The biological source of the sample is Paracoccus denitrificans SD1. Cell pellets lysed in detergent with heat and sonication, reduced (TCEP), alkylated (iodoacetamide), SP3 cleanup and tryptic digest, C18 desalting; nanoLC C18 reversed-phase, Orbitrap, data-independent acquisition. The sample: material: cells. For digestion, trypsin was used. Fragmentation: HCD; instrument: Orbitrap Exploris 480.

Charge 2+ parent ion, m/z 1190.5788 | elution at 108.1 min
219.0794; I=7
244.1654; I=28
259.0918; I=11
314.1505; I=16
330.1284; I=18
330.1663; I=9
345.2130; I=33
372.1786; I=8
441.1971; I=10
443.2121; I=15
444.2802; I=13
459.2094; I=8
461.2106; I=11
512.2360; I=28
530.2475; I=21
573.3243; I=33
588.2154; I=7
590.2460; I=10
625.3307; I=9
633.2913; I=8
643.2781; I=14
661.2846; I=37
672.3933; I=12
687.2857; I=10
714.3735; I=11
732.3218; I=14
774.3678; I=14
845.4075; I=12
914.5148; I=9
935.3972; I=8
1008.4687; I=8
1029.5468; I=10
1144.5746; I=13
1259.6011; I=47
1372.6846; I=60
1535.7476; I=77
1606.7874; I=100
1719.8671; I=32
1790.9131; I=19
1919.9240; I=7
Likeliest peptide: MSLEEAIAYIDDDELVEVTPK
Confidence: secure, 99%
Modified residues: none; Elemental formula: C104H166N22O39S; Calculated mass: 2379.1403 Da; Precursor mass error: +1.1 ppm; Backbone bonds with an ion: 16 of 20; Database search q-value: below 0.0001; Order not fixed by the main ion series: M1-S2, L3-E4, E14-L15, P20-K21
Peak identities: 219.0794 b2 | 244.1654 y2 | 259.0918 internal EE | 314.1505 b3-18 | 330.1284 internal EEA | 330.1663 internal SLE | 345.2130 y3 | 372.1786 internal LEE | 443.2121 internal LEEA | 444.2802 y4 | 459.2094 internal SLEE | 461.2106 b4 | 573.3243 y5 | 590.2460 b5 | 633.2913 a6 | 643.2781 b6-18 | 661.2846 b6 | 672.3933 y6 | 774.3678 b7 | 845.4075 b8 | 914.5148 y8 | 1008.4687 b9 | 1029.5468 y9 | 1144.5746 y10 | 1259.6011 y11 | 1372.6846 y12 | 1535.7476 y13 | 1606.7874 y14 | 1719.8671 y15 | 1790.9131 y16